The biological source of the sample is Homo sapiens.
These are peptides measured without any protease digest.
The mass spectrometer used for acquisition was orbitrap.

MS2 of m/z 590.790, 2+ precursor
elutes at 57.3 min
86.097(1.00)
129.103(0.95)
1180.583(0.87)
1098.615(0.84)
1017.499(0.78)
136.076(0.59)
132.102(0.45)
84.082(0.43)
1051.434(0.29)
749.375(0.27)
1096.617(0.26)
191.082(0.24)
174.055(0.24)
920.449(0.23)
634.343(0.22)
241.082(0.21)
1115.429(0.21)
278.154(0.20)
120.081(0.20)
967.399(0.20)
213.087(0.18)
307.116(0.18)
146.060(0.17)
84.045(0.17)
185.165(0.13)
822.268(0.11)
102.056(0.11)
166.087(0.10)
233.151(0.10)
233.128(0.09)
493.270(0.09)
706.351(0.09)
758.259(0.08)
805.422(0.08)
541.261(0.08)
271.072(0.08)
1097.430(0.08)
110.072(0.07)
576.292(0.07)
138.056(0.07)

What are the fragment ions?
imm L/I at 86.097, y9 at 1017.499, imm Y at 136.076, imm K-NH3 at 84.082, y8 at 920.449, y2 at 278.154, a2 at 233.128, y6 at 706.351, y7 at 805.422

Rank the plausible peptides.
YPDVNNSIKM (confident)

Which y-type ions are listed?
y2, y6, y7, y8 and y9.